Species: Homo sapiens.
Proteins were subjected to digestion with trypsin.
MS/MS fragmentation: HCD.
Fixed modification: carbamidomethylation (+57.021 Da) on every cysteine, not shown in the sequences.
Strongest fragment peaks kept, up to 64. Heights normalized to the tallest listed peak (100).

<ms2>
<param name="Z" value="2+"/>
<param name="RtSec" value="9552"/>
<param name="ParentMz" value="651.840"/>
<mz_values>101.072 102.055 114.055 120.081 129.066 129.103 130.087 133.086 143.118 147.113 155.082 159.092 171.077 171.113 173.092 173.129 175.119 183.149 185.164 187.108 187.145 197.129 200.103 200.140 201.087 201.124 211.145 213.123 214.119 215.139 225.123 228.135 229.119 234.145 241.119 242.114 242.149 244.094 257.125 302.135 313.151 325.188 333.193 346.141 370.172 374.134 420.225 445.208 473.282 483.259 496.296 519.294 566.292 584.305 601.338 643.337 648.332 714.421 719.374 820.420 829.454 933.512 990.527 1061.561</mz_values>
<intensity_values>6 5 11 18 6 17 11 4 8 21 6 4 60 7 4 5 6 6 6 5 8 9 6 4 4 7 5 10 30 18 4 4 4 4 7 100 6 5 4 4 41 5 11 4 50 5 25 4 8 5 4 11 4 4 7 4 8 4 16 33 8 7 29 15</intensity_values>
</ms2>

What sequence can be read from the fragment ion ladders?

The neutral mass calculated from the precursor m/z 651.840 and charge 2+ is 1301.665 Da.

y ladder (C-terminus first), start = water + proton (19.018):
y1 147.113: +128.095 = K
y2 333.193: +186.080 = W
y3 420.225: +87.032 = S
y4 519.294: +99.069 = V
y5 648.332: +129.038 = E
y6 719.374: +71.042 = A
y7 820.420: +101.046 = T
y8 933.512: +113.092 = L/I
y9 990.527: +57.015 = G
y10 1061.561: +71.034 = A
Last y ion to whole peptide (MH+): 241.11 = a gap of unknown composition

b ions read from the N-terminal end; the starting point is a proton (1.007):
b1 114.055: +113.048 = A with the terminal +42.01
b2 171.077: +57.022 = G
b3 242.114: +71.037 = A
b4 313.151: +71.037 = A
b5 370.172: +57.021 = G
b6 483.259: +113.087 = L/I
b7 584.305: +101.046 = T

The peptide in the match is [Acetyl]-AGAAGLTAEVSWK, at 1301.662 Da by calculation. The ladders do not distinguish L from I.

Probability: 0.99
Ion assignments: 147.11 -> y(1) +K, 333.19 -> y(2) +W, 420.23 -> y(3) +S, 519.29 -> y(4) +V, 648.33 -> y(5) +E, 719.37 -> y(6) +A, 820.42 -> y(7) +T, 933.51 -> y(8) +L, 990.53 -> y(9) +G, 1061.56 -> y(10) +A, 114.06 -> b(1) +[Acetyl]-A, 171.08 -> b(2) +G, 242.11 -> b(3) +A, 313.15 -> b(4) +A, 370.17 -> b(5) +G, 483.26 -> b(6) +L, 584.31 -> b(7) +T, 129.10 -> y(1)-H2O, 130.09 -> y(1)-NH3, 566.29 -> b(7)-H2O, 214.12 -> a(3), 101.07 -> internal GA-CO, 129.07 -> internal GA, 143.12 -> internal GL-CO, 155.08 -> internal TA-H2O, 171.11 -> internal GL, 173.09 -> internal TA, 187.11 -> internal VS, 187.15 -> internal LT-CO, 197.13 -> internal LT-H2O, 200.10 -> internal GAA, 201.09 -> internal AE, 201.12 -> internal EV-CO, 215.14 -> internal LT, 229.12 -> internal EV, 242.15 -> internal AGL, 257.13 -> internal GAAG, 302.14 -> internal TAE, 102.06 -> imm. E, 159.09 -> imm. W